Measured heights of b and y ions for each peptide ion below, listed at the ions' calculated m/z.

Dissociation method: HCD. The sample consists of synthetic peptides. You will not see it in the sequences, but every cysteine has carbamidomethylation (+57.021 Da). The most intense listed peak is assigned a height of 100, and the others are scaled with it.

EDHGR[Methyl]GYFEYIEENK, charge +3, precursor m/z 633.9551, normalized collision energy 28
- [147.113 34] (y1)
- [261.156 99] (y2)
- [316.666 9] (y5++)
- [382.136 14] (b3)
- [390.198 28] (y3)
- [398.198 4] (y6++)
- [415.183 19] (b7++)
- [488.717 38] (b8++)
- [519.241 74] (y4)
- [553.239 100] (b9++)
- [609.274 4] (b5)
- [632.325 74] (y5)
- [634.770 91] (b10++)
- [691.312 24] (b11++)
- [755.833 38] (b12++)
- [759.865 51] (y12++)
- [795.388 92] (y6)
- [820.355 21] (b13++)
- [828.394 30] (y13++)
- [829.359 28] (b7)
- [885.908 10] (y14++)
- [924.431 42] (y7)
- [976.427 13] (b8)
- [1071.499 19] (y8)
- [1105.470 29] (b9)
- [1268.533 19] (b10)

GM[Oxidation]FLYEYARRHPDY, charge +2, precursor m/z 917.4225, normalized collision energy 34
- [205.064 41] (b2)
- [297.108 14] (y2)
- [352.133 31] (b3)
- [394.161 100] (y3)
- [457.733 21] (y7++)
- [531.220 21] (y4)
- [539.265 55] (y8++)
- [603.786 10] (y9++)
- [652.316 7] (b10++)
- [685.318 10] (y10++)
- [687.321 28] (y5)
- [741.860 17] (y11++)
- [815.394 28] (y12++)
- [826.886 21] (b13++)
- [1077.522 7] (y8)
- [1369.628 7] (y10)

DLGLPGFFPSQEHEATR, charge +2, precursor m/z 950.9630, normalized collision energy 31
- [175.119 4] (y1)
- [229.118 36] (b2)
- [276.167 2] (y2)
- [286.140 100] (b3)
- [347.204 9] (y3)
- [399.224 6] (b4)
- [476.246 5] (y4)
- [479.223 2] (y8++)
- [527.749 14] (y9++)
- [601.283 12] (y10++)
- [613.305 13] (y5)
- [674.818 2] (y11++)
- [700.366 3] (b7)
- [703.328 4] (y12++)
- [742.348 6] (y6)
- [751.855 59] (y13++)
- [808.397 2] (y14++)
- [847.435 2] (b8)
- [870.406 3] (y7)
- [957.438 8] (y8)
- [1054.491 97] (y9)
- [1201.560 24] (y10)
- [1348.628 5] (y11)
- [1405.650 8] (y12)
- [1502.702 49] (y13)

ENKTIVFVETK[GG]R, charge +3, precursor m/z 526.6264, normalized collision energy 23
- [175.119 4] (y1)
- [259.656 2] (y3++)
- [324.177 7] (y4++)
- [343.198 3] (b6++)
- [373.711 28] (y5++)
- [416.732 12] (b7++)
- [417.257 10] (y2)
- [447.246 30] (y6++)
- [466.266 9] (b8++)
- [473.235 4] (b4)
- [496.780 5] (y7++)
- [518.305 43] (y3)
- [530.787 6] (b9++)
- [586.320 9] (b5)
- [603.846 2] (y9++)
- [647.347 100] (y4)
- [667.893 4] (y10++)
- [685.388 24] (b6)
- [702.380 1] (b11++)
- [724.915 1] (y11++)
- [746.416 39] (y5)
- [832.456 26] (b7)
- [893.484 23] (y6)
- [931.525 4] (b8)
- [992.552 1] (y7)
- [1060.567 1] (b9)

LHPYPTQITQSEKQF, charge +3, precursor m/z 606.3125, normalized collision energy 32
- [166.086 84] (y1)
- [251.150 100] (b2)
- [294.145 15] (y2)
- [304.663 12] (b5++)
- [355.187 9] (b6++)
- [419.216 16] (b7++)
- [422.240 20] (y3)
- [511.266 45] (b4)
- [638.314 48] (y5)
- [709.367 17] (b6)
- [766.373 27] (y6)
- [837.425 91] (b7)
- [867.421 47] (y7)
- [950.509 19] (b8)
- [980.505 12] (y8)

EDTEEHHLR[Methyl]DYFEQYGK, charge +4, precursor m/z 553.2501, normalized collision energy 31
- [147.113 27] (y1)
- [184.102 2] (y3++)
- [204.134 54] (y2)
- [245.077 6] (b2)
- [367.198 57] (y3)
- [490.577 14] (y11+++)
- [495.256 27] (y4)
- [536.264 37] (y12+++)
- [579.278 34] (y13+++)
- [581.268 2] (b9++)
- [610.291 27] (y9++)
- [622.292 50] (y14+++)
- [624.299 28] (y5)
- [655.974 100] (y15+++)
- [666.833 29] (y10++)
- [694.317 46] (y16+++)
- [735.362 65] (y11++)
- [771.367 19] (y6)
- [793.847 5] (b12++)
- [803.892 21] (y12++)
- [858.368 14] (b13++)
- [868.413 18] (y13++)
- [932.934 6] (y14++)
- [934.430 8] (y7)

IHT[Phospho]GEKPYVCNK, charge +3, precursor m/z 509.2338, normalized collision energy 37
- [147.113 14] (y1)
- [251.150 100] (b2)
- [261.156 24] (y2)
- [390.689 40] (y6++)
- [421.186 57] (y3)
- [422.192 10] (b7++)
- [432.164 4] (b3)
- [454.737 11] (y7++)
- [489.186 1] (b4)
- [503.723 2] (b8++)
- [519.258 1] (y8++)
- [520.255 62] (y4)
- [547.769 5] (y9++)
- [553.258 4] (b9++)
- [618.228 12] (b5)
- [683.318 43] (y5)
- [706.805 1] (y11++)
- [746.323 4] (b6)
- [780.371 82] (y6)
- [908.466 8] (y7)
- [1094.530 5] (y9)

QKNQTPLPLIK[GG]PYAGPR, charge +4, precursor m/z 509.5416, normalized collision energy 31
- [175.119 2] (y1)
- [272.172 2] (y2)
- [300.659 4] (b5++)
- [329.193 12] (y3)
- [330.677 12] (y6++)
- [349.185 9] (b6++)
- [400.230 22] (y4)
- [405.727 4] (b7++)
- [409.240 3] (y10+++)
- [451.746 11] (y7++)
- [454.253 2] (b8++)
- [499.262 2] (b4)
- [508.288 12] (y8++)
- [563.294 9] (y5)
- [564.830 5] (y9++)
- [600.310 6] (b5)
- [613.356 100] (y10++)
- [660.346 96] (y6)
- [669.898 4] (y11++)
- [697.363 1] (b6)
- [718.425 3] (y12++)
- [810.447 4] (b7)
- [902.484 20] (y7)
- [1015.568 12] (y8)
- [1128.652 3] (y9)
- [1225.705 3] (y10)

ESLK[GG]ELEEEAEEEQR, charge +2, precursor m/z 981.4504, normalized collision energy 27
- [175.119 11] (y1)
- [217.082 5] (b2)
- [303.178 22] (y2)
- [330.166 3] (b3)
- [432.220 24] (y3)
- [561.263 36] (y4)
- [572.304 25] (b4)
- [690.305 34] (y5)
- [701.346 22] (b5)
- [761.342 56] (y6)
- [814.430 22] (b6)
- [816.871 59] (y12++)
- [830.365 1] (b13++)
- [873.413 32] (y13++)
- [890.385 54] (y7)
- [916.929 9] (y14++)
- [943.473 16] (b7)
- [1019.428 78] (y8)
- [1072.516 11] (b8)
- [1148.470 100] (y9)
- [1201.558 10] (b9)
- [1261.554 91] (y10)
- [1272.595 6] (b10)
- [1390.597 98] (y11)
- [1401.638 5] (b11)
- [1530.681 3] (b12)
- [1632.735 8] (y12)
- [1659.723 2] (b13)
- [1787.782 1] (b14)

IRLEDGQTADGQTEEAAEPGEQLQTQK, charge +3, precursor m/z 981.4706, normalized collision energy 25
- [147.113 2] (y1)
- [270.192 1] (b2)
- [275.171 2] (y2)
- [376.219 7] (y3)
- [504.278 5] (y4)
- [512.319 2] (b4)
- [514.772 45] (y9++)
- [579.293 2] (y10++)
- [617.362 4] (y5)
- [627.346 3] (b5)
- [642.813 2] (b12++)
- [693.336 4] (b13++)
- [745.420 3] (y6)
- [757.858 4] (b14++)
- [812.426 5] (b7)
- [822.379 13] (b15++)
- [857.898 17] (b16++)
- [874.463 2] (y7)
- [893.416 15] (b17++)
- [893.926 11] (y16++)
- [913.474 4] (b8)
- [922.437 2] (y17++)
- [957.937 26] (b18++)
- [984.511 8] (b9)
- [1028.537 100] (y9)
- [1099.538 8] (b10)
- [1156.559 3] (b11)
- [1157.580 18] (y10)
- [1163.525 1] (b22++)
- [1220.067 1] (b23++)
- [1228.617 15] (y11)
- [1284.618 8] (b12)
- [1299.654 7] (y12)
- [1385.666 2] (b13)
- [1428.697 3] (y13)
- [1514.708 3] (b14)
- [1557.739 2] (y14)
- [1643.751 1] (b15)
- [1658.787 1] (y15)
- [1714.788 2] (b16)
- [1785.825 2] (b17)
- [1786.845 1] (y16)
- [1914.868 8] (b18)

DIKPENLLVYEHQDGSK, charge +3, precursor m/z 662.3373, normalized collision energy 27
- [147.113 3] (y1)
- [229.118 3] (b2)
- [234.145 1] (y2)
- [291.166 12] (y3)
- [336.159 6] (y6++)
- [357.213 1] (b3)
- [400.680 3] (y7++)
- [405.721 6] (b7++)
- [406.193 2] (y4)
- [462.263 6] (b8++)
- [482.212 12] (y8++)
- [511.798 2] (b9++)
- [531.746 9] (y9++)
- [534.252 6] (y5)
- [583.309 2] (b5)
- [588.288 3] (y10++)
- [644.830 1] (y11++)
- [671.311 15] (y6)
- [697.352 10] (b6)
- [701.852 4] (y12++)
- [726.380 2] (b12++)
- [766.373 3] (y13++)
- [790.409 2] (b13++)
- [800.353 12] (y7)
- [810.436 23] (b7)
- [814.899 100] (y14++)
- [847.923 6] (b14++)
- [878.947 16] (y15++)
- [923.520 11] (b8)
- [963.417 36] (y8)
- [1022.588 6] (b9)
- [1062.485 24] (y9)
- [1175.569 6] (y10)
- [1402.696 1] (y12)